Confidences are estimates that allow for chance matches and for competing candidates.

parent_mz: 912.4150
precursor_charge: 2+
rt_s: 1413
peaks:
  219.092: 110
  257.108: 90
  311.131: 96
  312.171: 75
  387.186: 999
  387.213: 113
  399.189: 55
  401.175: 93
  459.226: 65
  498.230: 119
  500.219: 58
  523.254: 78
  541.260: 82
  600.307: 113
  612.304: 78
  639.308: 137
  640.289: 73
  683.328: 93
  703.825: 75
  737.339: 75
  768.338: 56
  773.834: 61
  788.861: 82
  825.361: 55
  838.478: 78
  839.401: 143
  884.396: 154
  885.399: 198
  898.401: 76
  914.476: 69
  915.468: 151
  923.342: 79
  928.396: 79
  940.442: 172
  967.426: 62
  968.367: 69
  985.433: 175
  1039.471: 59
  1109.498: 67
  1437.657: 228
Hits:
1. AGEAAPAAAETPAEEAPAAE, low
Neutral mass: 1822.815 Da
Peak assignments:
| m/z | ion |
|---|---|
| 387.186 | y4 |
| 884.396 | y9 |
| 985.433 | y10 |
| 639.308 | b8 |
| 839.401 | b10 |
| 940.442 | b11 |
| 1437.657 | b16 |
| 967.426 | y10-H2O |
| 311.131 | b4-H2O |
| 399.189 | internal AETP |
| 541.260 | internal PAAAET |

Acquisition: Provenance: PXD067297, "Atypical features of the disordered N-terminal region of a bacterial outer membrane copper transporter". Sample from Caulobacter vibrioides NA1000. Sample details: strain: NA1000; medium: PYE. Proteins were subjected to digestion with trypsin. The instrument in this experiment was timsTOF Pro.